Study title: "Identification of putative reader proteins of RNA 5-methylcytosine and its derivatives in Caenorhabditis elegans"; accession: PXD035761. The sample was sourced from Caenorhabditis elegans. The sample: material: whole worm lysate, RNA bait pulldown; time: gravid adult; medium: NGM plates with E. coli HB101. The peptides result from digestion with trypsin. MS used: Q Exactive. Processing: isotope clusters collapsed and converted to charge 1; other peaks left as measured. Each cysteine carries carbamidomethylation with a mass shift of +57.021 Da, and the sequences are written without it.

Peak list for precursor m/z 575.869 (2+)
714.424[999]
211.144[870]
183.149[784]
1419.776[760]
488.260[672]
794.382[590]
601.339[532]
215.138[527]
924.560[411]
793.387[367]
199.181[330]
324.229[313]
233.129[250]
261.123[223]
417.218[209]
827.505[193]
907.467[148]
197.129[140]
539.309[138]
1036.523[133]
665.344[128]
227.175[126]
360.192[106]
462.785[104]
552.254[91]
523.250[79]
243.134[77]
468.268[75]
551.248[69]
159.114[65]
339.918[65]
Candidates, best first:
#1 LLPIILAGANR (0.99)
Calculated mass: 1149.7234 Da
Explained intensity: 59%
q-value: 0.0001
Peak labels:
714.424[999] y7
211.144[870] int. LP
183.149[784] int. LP-CO
1419.776[760] ?
488.260[672] y5
794.382[590] ?
601.339[532] y6
215.138[527] ?
924.560[411] y9
793.387[367] ?
199.181[330] a2
324.229[313] b3
233.129[250] ?
261.123[223] ?
417.218[209] y4
827.505[193] y8
907.467[148] ?
197.129[140] ?
539.309[138] ?
1036.523[133] ?
665.344[128] ?
227.175[126] b2
360.192[106] y3
462.785[104] y9^2
552.254[91] ?
523.250[79] ?
243.134[77] ?
468.268[75] ?
551.248[69] ?
159.114[65] ?
339.918[65] ?